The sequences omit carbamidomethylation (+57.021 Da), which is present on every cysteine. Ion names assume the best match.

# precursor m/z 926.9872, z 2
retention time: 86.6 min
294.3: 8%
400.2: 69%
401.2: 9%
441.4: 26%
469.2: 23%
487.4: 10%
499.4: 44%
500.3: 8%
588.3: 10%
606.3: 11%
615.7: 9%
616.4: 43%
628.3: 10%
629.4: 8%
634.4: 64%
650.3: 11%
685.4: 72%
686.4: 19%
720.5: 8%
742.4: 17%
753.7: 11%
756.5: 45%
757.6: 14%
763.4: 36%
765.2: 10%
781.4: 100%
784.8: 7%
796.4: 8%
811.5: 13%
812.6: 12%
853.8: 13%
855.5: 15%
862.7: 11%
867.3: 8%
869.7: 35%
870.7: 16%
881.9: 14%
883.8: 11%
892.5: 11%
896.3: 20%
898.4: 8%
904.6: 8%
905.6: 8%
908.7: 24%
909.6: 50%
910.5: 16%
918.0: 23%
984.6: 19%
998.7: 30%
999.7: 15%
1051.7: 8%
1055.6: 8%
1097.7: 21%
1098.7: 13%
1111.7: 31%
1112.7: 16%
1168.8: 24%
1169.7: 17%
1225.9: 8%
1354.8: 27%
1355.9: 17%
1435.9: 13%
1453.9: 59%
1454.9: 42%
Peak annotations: 400.2 y3 +PQR | 499.4 y4 +V | 628.3 y5 +E | 685.4 y6 +G | 756.5 y7 +A | 869.7 y8 +L | 998.7 y9 +E | 1111.7 y10 +L | 742.4 b7 | 855.5 b8 +L | 984.6 b9 +E | 1097.7 b10 +L | 1168.8 b11 +A | 1225.9 b12 +G | 1354.8 b13 +E | 1453.9 b14 +V | 1435.9 b14-H2O | 918.0 parent-H2O²⁺ | 401.2 y3 iso1 | 500.3 y4 iso1 | 686.4 y6 iso1 | 757.6 y7 iso1 | 870.7 y8 iso1 | 999.7 y9 iso1 | 1098.7 b10 iso1 | 1112.7 y10 iso1 | 1169.7 b11 iso1 | 1355.9 b13 iso1 | 1454.9 b14 iso1
Call: LLEDGDVLELAGEVPQR
Estimated confidence: near certain, 99%
Modified residues: none; Molecular formula: C80H133N21O29; Theoretical neutral mass: 1851.9578 Da; Mass error: +1.1 ppm; Bond coverage: 8 of 16; Protein: Metallo-beta-lactamase family protein (MXAN_5949, Q1CZT7); Neutral mass: 1851.960 Da

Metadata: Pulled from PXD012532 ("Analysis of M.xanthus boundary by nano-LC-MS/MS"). Organism: Myxococcus xanthus DK 1622. Conditions of this sample: strain: DK1622; material: colony cells from interaction zone; medium: CTT agar (1.5%); pairing: wild type with wild type (non-boundary); genotype: wild type. The peptides result from digestion with trypsin. Spectra were acquired by CID fragmentation; the instrument was LTQ Orbitrap Velos. The fragment scans are low resolution (about ±0.5 m/z).